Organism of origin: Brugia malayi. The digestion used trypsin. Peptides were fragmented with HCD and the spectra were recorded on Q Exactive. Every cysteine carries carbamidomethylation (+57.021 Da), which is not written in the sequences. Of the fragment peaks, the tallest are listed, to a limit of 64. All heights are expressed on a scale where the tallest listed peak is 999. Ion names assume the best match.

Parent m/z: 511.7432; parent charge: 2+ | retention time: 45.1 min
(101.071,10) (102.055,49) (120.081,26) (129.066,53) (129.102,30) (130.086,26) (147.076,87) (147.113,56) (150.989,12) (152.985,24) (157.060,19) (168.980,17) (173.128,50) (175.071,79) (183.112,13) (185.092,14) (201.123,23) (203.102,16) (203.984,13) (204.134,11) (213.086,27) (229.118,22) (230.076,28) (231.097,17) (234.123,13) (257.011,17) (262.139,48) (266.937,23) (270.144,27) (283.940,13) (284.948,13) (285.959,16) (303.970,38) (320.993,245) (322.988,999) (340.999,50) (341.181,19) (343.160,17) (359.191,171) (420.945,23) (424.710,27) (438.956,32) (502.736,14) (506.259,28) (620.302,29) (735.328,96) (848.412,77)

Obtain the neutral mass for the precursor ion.
From (m/z − 1.00728) × 2 we get 1021.472 Da.

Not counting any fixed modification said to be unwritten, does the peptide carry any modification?
None.

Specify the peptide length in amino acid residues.
9 amino acid residues.

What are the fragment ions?
147.113 -> y1; 262.139 -> y2; 359.191 -> y3; 506.259 -> y4; 620.302 -> y5; 735.328 -> y6; 848.412 -> y7; 424.710 -> y7^2; 175.071 -> b2; 129.102 -> y1-H2O; 130.086 -> y1-NH3; 341.181 -> y3-H2O; 157.060 -> b2-H2O; 270.144 -> b3-H2O; 147.076 -> a2; 502.736 -> p-H2O^2; 343.160 -> int. LDN; 120.081 -> F immonium

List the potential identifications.
- SSLDNFPDK (confidence 99%)